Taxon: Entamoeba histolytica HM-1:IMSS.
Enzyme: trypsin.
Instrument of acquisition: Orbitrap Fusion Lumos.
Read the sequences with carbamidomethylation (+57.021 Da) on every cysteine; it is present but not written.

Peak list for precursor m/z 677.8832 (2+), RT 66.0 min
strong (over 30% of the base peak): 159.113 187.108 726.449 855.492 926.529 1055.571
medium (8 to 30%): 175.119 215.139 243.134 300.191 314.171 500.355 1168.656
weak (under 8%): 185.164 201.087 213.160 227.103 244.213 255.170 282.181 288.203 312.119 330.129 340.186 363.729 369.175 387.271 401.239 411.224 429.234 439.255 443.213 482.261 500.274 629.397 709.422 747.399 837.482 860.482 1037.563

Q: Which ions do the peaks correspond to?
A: 726.449 (y6), 926.529 (y8), 159.113 (a2), 187.108 (b2), 1055.571 (y9), 855.492 (y7), 243.134 (LE internal), 1168.656 (y10), 215.139 (LE-28 internal), 300.191 (b3), 314.171 (LEA internal), 175.119 (y1), 500.355 (y4), 363.729 (y6^2+), 429.234 (b4), 1037.563 (y9-18), 201.087 (EA internal), 288.203 (y2), 411.224 (b4-18), 439.255 (PELV internal), 443.213 (LEAE internal), 282.181 (b3-18), 837.482 (y7-18), 340.186 (PEL internal), 387.271 (y3), 227.103 (EP internal), 213.160 (VL internal), 330.129 (EAE internal), 709.422 (y6-17), 482.261 (b5-18), 629.397 (y5), 312.119 (EAE-18 internal), 500.274 (b5), 401.239 (a4), 185.164 (VL-28 internal)

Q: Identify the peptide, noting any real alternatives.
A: SVLEAEPELVIR
How sure: confident

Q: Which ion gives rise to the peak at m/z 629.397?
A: Identity of m/z 629.397: y5 - the last 5 residues (ELVIR), charge 1+.

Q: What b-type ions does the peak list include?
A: b2, b3, b4 and b5.

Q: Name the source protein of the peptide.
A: Heat shock protein 90, putative (EHI_102270, C4MBP1), residues 65 to 76 (not unique: other genes encoding it, 1).

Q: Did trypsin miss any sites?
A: The peptide contains none.